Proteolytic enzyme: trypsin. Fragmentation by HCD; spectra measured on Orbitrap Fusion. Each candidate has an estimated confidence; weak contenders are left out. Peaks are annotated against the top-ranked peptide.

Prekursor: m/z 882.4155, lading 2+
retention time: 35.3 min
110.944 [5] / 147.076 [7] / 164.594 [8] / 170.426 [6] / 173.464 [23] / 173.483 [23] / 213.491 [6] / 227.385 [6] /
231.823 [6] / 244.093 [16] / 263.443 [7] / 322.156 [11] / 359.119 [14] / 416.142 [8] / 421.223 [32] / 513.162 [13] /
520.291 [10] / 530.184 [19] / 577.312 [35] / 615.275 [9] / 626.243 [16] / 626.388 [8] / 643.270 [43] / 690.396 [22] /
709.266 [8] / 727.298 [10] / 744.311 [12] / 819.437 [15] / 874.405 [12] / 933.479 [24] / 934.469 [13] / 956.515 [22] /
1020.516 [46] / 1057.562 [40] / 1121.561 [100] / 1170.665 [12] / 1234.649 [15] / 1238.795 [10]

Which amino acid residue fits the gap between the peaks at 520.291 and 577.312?
Observed 57.021, residue mass 57.021, matched to glycine (G).

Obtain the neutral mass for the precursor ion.
Result 1762.816 Da; calc: (m/z − 1.00728) × 2.

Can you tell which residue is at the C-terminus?
The residue is arginine (R).

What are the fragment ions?
y2: 322.156
y3: 421.223
y4: 520.291
y5: 577.312
y6: 690.396
y7: 819.437
y8: 933.479
y9: 1020.516
y10: 1121.561
y11: 1234.649
b2: 244.093
b3: 359.119
b4: 416.142
b5: 530.184
b6: 643.270
b7: 744.311
y9-CH4SO: 956.515
y10-CH4SO: 1057.562
b5-NH3: 513.162
b6-NH3: 626.243
b7-NH3: 727.298
a6: 615.275

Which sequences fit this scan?
DQDGNITSNELGVVM(+15.99)R - 0.99

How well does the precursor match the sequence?
We calculate m/z 882.4151, so the error is +0.5 ppm.

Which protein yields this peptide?
Calmodulin Cam1 (cam1, B6K825), residues 24 to 39.

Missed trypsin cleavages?
None present.

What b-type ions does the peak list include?
b2, b3, b4, b5, b6 and b7.